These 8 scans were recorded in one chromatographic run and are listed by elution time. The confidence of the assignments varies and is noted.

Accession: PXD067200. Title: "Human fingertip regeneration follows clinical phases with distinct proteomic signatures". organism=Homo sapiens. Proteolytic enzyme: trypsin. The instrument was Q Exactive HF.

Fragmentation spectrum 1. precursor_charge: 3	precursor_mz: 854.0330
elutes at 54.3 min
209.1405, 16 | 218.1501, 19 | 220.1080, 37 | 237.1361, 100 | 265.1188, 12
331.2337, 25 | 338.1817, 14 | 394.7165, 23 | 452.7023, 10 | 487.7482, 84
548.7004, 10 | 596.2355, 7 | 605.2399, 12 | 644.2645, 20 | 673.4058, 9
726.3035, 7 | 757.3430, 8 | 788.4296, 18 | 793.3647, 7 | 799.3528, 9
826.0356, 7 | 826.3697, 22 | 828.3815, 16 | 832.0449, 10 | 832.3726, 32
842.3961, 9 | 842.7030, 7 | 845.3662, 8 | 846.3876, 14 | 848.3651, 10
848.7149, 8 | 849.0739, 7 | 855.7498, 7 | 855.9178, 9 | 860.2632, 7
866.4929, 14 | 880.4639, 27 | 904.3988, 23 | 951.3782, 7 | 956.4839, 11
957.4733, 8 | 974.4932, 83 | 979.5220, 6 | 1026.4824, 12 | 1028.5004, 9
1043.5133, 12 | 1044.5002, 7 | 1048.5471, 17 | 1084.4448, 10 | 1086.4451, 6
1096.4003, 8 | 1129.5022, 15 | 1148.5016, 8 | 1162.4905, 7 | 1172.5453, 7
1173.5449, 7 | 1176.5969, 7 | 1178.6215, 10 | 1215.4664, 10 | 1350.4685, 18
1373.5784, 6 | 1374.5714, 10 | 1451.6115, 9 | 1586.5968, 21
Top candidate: TYETTLEK(+42.01)C(+57.02)C(+57.02)AAADPHEC(+57.02)YAK [0.25]
Labelled peaks:
* 218.15 = y2
* 904.40 = y7
* 452.70 = y7²⁺
* 265.12 = b2

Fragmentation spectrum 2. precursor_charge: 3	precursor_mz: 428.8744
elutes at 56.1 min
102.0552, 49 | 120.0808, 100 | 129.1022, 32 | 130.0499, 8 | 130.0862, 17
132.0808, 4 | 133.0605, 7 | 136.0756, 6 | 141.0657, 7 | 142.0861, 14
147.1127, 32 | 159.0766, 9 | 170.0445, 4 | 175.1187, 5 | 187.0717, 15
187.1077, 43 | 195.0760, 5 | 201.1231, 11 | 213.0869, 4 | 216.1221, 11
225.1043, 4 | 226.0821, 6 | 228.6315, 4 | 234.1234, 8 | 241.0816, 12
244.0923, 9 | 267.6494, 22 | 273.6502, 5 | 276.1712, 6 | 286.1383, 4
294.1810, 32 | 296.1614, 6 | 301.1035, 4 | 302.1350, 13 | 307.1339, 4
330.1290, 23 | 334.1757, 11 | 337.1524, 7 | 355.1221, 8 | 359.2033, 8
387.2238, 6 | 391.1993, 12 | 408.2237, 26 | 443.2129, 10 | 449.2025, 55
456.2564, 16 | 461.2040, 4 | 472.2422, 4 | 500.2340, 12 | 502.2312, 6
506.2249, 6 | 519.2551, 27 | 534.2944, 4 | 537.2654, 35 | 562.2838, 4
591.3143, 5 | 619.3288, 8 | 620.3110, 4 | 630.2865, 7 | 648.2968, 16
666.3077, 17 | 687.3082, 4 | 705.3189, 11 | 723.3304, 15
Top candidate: FK(+58.01)DLGEENFK [0.65]; or (+58.01)-FKDLGEENFK [0.05]
Too few site-determining ions to place the modification firmly.
Labelled peaks for the leading candidate:
* 147.11 = y1
* 294.18 = y2
* 408.22 = y3
* 537.27 = y4
* 666.31 = y5
* 723.33 = y6
* 334.18 = b2
* 449.20 = b3
* 225.10 = b3²⁺
* 562.28 = b4
* 129.10 = y1-H2O
* 130.09 = y1-NH3
* 276.17 = y2-H2O
* 391.20 = y3-NH3
* 519.26 = y4-H2O
* 648.30 = y5-H2O
* 705.32 = y6-H2O
* 159.08 = b2-NH3²⁺
* 534.29 = a4
* 187.07 = internal-GE
* 226.08 = internal-EN-H2O
* 244.09 = internal-EN
* 286.14 = internal-DLG
* 302.14 = internal-K(+58.01)D
* 472.24 = internal-K(+58.01)DLG
* 102.06 = Imm-E
* 120.08 = Imm-F

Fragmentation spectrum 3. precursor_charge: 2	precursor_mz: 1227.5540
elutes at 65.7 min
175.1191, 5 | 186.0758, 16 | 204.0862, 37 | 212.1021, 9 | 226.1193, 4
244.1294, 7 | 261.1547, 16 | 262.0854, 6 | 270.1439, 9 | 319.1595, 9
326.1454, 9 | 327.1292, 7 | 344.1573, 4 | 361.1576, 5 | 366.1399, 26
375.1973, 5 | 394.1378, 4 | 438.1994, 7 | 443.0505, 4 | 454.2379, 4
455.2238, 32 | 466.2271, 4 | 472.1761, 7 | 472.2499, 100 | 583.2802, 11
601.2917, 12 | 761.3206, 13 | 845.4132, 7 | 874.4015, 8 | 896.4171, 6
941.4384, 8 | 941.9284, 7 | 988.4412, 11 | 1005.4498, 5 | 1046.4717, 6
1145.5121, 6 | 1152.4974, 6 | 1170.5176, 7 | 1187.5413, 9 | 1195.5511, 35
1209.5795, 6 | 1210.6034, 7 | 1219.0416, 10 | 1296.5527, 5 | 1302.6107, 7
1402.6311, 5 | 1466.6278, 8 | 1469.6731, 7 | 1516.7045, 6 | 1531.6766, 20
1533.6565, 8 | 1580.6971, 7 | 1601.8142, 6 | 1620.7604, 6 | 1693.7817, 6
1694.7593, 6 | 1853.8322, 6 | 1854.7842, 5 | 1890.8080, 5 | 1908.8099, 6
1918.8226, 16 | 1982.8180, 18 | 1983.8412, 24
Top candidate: DSSLC(+57.02)K(+57.02)LC(+57.02)MGSGLNLC(+57.02)EPNNK [0.20]; or D(+57.02)SSLC(+57.02)KLC(+57.02)MGSGLNLC(+57.02)EPNNK [0.10]; or DSSLC(+57.02)KLC(+57.02)M(+57.02)GSGLNLC(+57.02)EPNNK [0.05]
Too few site-determining ions to place the modification firmly.
Labelled peaks for the leading candidate:
* 261.15 = y2
* 375.20 = y3
* 472.25 = y4
* 601.29 = y5
* 761.32 = y6
* 874.40 = y7
* 988.44 = y8
* 1302.61 = y12
* 1152.50 = b9
* 1296.55 = b11
* 1466.63 = b13
* 1580.70 = b14
* 1693.78 = b15
* 1853.83 = b16
* 1982.82 = b17
* 244.13 = y2-NH3
* 454.24 = y4-H2O
* 455.22 = y4-NH3
* 583.28 = y5-H2O
* 1145.51 = b20-H2O²⁺
* 1219.04 = precursor-NH3²⁺
* 212.10 = internal-PN
* 326.15 = internal-PNN

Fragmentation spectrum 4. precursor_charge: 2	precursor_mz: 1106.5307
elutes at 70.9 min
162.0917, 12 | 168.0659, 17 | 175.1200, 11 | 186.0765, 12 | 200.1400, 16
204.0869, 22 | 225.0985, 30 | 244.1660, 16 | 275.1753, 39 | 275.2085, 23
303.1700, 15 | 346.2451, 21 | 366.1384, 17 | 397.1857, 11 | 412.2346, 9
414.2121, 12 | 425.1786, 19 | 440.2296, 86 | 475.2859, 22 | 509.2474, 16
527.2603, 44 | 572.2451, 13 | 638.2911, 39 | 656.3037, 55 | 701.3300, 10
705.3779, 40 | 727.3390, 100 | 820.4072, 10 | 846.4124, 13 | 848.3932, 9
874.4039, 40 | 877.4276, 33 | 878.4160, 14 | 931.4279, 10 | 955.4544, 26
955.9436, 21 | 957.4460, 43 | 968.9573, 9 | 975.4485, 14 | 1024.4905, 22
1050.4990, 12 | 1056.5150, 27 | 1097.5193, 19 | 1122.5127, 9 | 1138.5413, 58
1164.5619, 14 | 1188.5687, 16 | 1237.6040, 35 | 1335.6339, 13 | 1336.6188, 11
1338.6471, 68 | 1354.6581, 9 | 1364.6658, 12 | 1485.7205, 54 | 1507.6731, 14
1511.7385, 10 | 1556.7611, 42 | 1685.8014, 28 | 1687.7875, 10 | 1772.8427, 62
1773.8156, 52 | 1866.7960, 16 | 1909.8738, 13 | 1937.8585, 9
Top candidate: (+26.02)-LYHSEAFTVNFGDTEEAKK [0.90]
Protein match: Alpha-1-antitrypsin (SERPINA1, P01009)
Labelled peaks:
* 275.21 = y2
* 346.25 = y3
* 475.29 = y4
* 705.38 = y6
* 820.41 = y7
* 877.43 = y8
* 1024.49 = y9
* 1138.54 = y10
* 1237.60 = y11
* 1338.65 = y12
* 1485.72 = y13
* 1556.76 = y14
* 1685.80 = y15
* 1772.84 = y16
* 1909.87 = y17
* 955.45 = y17²⁺
* 303.17 = b2
* 440.23 = b3
* 527.26 = b4
* 656.30 = b5
* 727.34 = b6
* 874.40 = b7
* 975.45 = b8
* 1188.57 = b10
* 1335.63 = b11
* 1507.67 = b13
* 1866.80 = b16
* 1937.86 = b17
* 878.42 = y16-NH3²⁺
* 509.25 = b4-H2O
* 638.29 = b5-H2O
* 957.45 = b8-H2O
* 1056.52 = b9-H2O
* 275.18 = a2
* 412.23 = a3
* 846.41 = a7
* 1097.52 = precursor-H2O²⁺
* 200.14 = internal-AK
* 225.10 = internal-HS
* 425.18 = internal-HSEA

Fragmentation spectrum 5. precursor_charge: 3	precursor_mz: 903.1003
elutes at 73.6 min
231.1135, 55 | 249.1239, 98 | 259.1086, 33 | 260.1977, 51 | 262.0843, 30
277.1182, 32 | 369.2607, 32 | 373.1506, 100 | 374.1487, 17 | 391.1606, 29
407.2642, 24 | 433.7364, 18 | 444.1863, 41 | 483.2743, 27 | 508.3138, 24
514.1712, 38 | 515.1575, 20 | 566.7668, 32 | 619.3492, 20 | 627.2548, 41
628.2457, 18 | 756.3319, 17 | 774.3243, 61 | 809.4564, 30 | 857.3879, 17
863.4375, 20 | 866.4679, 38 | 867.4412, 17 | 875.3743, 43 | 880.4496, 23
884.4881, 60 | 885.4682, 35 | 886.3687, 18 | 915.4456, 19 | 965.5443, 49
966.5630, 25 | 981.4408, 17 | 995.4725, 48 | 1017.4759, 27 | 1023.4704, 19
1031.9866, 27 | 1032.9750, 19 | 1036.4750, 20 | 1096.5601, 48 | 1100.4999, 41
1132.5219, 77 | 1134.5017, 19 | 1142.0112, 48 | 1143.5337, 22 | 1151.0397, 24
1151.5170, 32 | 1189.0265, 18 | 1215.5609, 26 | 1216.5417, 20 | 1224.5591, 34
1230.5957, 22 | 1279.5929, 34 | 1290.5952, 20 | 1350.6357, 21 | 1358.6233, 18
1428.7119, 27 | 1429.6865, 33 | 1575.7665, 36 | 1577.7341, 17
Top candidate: LVRPEVD(+57.02)VMC(+57.02)TAFHDNEETFLK [0.40]; or LVRPE(+57.02)VDVMC(+57.02)TAFHDNEETFLK [0.35]
Too few site-determining ions to place the modification firmly.
Labelled peaks for the leading candidate:
* 260.20 = y2
* 407.26 = y3
* 508.31 = y4
* 880.45 = y7
* 995.47 = y8
* 1132.52 = y9
* 566.77 = y9²⁺
* 1279.59 = y10
* 1350.64 = y11
* 369.26 = b3
* 866.47 = b7
* 433.74 = b7²⁺
* 965.54 = b8
* 483.27 = b8²⁺
* 1096.56 = b9
* 1428.71 = b12
* 1575.77 = b13
* 1100.50 = b18²⁺
* 1151.04 = b19²⁺
* 1224.56 = b20²⁺
* 619.35 = y5-H2O
* 1142.01 = b19-H2O²⁺
* 1215.56 = b20-H2O²⁺

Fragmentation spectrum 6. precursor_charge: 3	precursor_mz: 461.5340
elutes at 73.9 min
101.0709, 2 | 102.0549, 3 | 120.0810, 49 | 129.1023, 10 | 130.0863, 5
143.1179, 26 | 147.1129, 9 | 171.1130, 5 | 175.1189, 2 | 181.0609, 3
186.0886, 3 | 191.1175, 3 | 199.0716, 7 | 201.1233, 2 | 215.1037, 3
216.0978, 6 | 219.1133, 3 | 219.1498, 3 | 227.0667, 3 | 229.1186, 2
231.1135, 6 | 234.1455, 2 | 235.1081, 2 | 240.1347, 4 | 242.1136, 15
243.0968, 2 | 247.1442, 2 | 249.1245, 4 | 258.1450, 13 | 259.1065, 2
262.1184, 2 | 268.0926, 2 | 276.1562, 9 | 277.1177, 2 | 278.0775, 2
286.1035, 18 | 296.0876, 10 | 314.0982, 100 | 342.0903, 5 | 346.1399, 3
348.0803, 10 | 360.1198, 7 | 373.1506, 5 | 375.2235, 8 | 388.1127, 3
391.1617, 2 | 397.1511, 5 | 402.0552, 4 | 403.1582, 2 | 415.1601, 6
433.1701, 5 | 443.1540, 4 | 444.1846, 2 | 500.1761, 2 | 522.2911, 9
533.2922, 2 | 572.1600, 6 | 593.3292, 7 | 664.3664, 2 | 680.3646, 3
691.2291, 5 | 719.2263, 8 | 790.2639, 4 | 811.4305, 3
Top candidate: AVM(+15.99)DDFAAFVEK + an aluminium ion in place of three protons (+23.958 Da) (site open) [0.90]
Protein match: Albumin (ALB, P02768)
Labelled peaks:
* 147.11 = y1
* 276.16 = y2
* 375.22 = y3
* 522.29 = y4
* 593.33 = y5
* 664.37 = y6
* 811.43 = y7
* 171.11 = b2
* 433.17 = b4
* 572.16 = b5
* 719.23 = b6
* 790.26 = b7
* 129.10 = y1-H2O
* 130.09 = y1-NH3
* 258.15 = y2-H2O
* 415.16 = b4-H2O
* 143.12 = a2
* 691.23 = a6
* 402.06 = internal-M(+15.99)DD(+23.96)
* 102.05 = Imm-E
* 120.08 = Imm-F

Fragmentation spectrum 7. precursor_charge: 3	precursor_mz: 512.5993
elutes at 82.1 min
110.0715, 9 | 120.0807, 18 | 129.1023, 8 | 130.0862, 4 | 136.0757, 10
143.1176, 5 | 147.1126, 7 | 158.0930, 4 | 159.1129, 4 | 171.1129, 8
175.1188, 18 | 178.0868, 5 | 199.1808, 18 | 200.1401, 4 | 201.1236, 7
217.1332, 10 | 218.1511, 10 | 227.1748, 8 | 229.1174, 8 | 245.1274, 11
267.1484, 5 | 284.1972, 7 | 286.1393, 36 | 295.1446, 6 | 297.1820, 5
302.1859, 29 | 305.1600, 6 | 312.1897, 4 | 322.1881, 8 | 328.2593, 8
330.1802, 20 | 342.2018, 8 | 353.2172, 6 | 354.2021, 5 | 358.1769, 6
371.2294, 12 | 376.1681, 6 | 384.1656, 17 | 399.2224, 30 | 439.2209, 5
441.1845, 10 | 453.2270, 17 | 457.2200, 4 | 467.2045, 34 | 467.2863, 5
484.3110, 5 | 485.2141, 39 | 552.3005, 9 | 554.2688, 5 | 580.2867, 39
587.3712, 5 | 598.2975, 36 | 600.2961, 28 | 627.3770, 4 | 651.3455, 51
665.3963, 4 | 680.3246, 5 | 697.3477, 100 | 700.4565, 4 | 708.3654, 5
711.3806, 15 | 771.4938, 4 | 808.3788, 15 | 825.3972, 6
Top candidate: (+26.02)-YGHTLIQPFMFR [0.90]
Protein match: Myeloperoxidase (MPO, P05164)
Labelled peaks:
* 175.12 = y1
* 322.19 = y2
* 453.23 = y3
* 600.30 = y4
* 697.35 = y5
* 384.17 = b3
* 485.21 = b4
* 598.30 = b5
* 711.38 = b6
* 158.09 = y1-NH3
* 305.16 = y2-NH3
* 680.32 = y5-NH3
* 808.38 = y6-NH3
* 467.20 = b4-H2O
* 580.29 = b5-H2O
* 457.22 = a4
* 199.18 = internal-LI-CO
* 217.13 = internal-PF-CO
* 227.17 = internal-LI
* 245.13 = internal-PF
* 376.17 = internal-PFM
* 110.07 = Imm-H
* 120.08 = Imm-F
* 136.08 = Imm-Y

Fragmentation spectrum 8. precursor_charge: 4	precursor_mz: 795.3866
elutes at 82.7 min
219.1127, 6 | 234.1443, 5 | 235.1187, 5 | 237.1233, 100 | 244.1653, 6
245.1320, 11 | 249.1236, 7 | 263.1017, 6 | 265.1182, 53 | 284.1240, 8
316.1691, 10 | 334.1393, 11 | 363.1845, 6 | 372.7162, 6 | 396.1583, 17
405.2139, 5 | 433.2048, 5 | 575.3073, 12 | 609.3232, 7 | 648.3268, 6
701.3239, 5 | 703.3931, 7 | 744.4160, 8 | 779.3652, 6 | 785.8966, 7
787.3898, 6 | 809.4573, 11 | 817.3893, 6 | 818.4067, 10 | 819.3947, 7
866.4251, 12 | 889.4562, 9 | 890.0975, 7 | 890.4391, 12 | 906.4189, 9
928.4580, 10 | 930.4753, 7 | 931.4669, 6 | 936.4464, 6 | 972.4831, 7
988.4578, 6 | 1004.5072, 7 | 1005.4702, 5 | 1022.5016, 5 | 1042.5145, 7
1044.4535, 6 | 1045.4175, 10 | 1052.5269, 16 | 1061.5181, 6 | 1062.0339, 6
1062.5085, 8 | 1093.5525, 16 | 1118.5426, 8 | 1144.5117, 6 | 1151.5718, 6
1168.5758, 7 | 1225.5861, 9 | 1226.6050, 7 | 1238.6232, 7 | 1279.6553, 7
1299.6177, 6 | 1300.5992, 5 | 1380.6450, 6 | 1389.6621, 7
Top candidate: TYMLAFDVNDEK(+43.01)NWGLSVYADKPETTK [0.30]
Labelled peaks:
* 575.31 = y5
* 703.39 = y6
* 889.46 = y8
* 1052.53 = y9
* 1151.57 = y10
* 1238.62 = y11
* 1062.51 = y18²⁺
* 1226.61 = y21²⁺
* 928.46 = y24³⁺
* 265.12 = b2
* 396.16 = b3
* 931.47 = y16-H2O²⁺
* 1005.47 = b17-H2O²⁺
* 237.12 = a2
* 219.11 = internal-AF
* 245.13 = internal-ML
* 263.10 = internal-FD
* 316.17 = internal-MLA
* 334.14 = internal-AFD
* 433.20 = internal-AFDV